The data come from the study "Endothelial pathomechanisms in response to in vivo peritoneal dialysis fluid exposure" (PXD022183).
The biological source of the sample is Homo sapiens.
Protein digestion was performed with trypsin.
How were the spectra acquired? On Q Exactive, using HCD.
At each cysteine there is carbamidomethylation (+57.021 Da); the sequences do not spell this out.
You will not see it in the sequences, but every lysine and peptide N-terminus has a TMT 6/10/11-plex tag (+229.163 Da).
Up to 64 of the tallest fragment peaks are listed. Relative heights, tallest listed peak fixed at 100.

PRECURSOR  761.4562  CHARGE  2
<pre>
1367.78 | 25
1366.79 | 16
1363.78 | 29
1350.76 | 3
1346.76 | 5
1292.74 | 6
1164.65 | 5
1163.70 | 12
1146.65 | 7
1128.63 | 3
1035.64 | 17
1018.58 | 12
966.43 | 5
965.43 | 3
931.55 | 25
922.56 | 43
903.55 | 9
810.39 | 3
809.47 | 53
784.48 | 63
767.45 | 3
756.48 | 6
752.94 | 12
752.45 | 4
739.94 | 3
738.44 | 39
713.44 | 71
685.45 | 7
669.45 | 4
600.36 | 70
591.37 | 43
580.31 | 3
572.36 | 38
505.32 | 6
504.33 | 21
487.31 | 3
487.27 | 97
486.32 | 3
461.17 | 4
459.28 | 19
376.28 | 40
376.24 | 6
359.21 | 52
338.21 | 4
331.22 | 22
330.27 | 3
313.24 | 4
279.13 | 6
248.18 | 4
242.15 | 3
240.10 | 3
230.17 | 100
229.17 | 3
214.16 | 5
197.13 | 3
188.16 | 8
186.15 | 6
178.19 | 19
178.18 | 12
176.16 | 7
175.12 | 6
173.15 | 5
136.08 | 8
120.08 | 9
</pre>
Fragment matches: y1 +K at 376.28; y2 +Q at 504.33; y3 +S at 591.37; y4 +F at 738.44; y5 +A at 809.47; y6 +L at 922.56; y7 +I at 1035.64; y8 +Q at 1163.70; b1 +E at 359.21; b2 +Q at 487.27; b3 +I at 600.36; b4 +L at 713.44; b5 +A at 784.48; b6 +F at 931.55; b7 +S at 1018.58; y2-H2O at 486.32; y2-NH3 at 487.31; b5-NH3 at 767.45; b8-H2O at 1128.63; a1 at 331.22; a2 at 459.28; a3 at 572.36; a4 at 685.45; a5 at 756.48; a6 at 903.55; parent-H2O++ at 752.45; parent-NH3++ at 752.94; internal QI-CO at 214.16; internal QI at 242.15; immonium F at 120.08; whole tag at 230.17
Top candidate: EQILAFSQK (0.99)
PTMs: only the fixed ones; Elemental formula: C64[13C]8H118N14[15N]2O19; Protein: Carbonic anhydrase 4 (CA4, P22748); Residues: 247-255; Measured neutral mass: 1520.898 Da